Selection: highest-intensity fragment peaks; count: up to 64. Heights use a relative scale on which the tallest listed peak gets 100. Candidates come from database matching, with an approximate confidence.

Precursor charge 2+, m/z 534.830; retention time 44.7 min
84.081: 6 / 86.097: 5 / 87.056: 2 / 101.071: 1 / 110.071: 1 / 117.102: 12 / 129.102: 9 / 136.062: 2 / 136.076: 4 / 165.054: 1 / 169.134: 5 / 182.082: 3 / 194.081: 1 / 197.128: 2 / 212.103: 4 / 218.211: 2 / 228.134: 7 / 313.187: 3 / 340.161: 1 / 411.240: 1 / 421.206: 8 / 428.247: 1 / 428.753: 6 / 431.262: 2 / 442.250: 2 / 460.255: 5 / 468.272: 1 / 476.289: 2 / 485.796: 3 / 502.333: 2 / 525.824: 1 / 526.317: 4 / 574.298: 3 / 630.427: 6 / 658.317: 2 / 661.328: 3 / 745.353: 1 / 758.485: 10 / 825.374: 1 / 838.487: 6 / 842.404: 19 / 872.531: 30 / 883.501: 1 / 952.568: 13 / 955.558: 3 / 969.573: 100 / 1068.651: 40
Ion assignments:
mz,ion
969.573,y8
1068.651,p
872.531,y7
758.485,y6
630.427,y5
84.081,imm. K-NH3
86.097,imm. L/I
169.134,a2
212.103,internal PN
526.317,p-NH3++
197.128,b2
502.333,y4
476.289,y8-H2O++
87.056,imm. N
525.824,p-H2O++
340.161,internal PNQ
101.071,imm. Q
Proposed sequence: VPNQKRLTL
Conf.: near certain
Molecular formula: C47H85N15O13 | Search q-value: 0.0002 | Taxon: Homo sapiens | Measured neutral mass: 1067.645 Da | Order taken from the database: R6-L9

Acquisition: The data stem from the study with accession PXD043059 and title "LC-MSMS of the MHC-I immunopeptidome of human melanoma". Source species: Homo sapiens. Sample preparation did not include digestion with a protease. The mass spectrometer used for acquisition was orbitrap.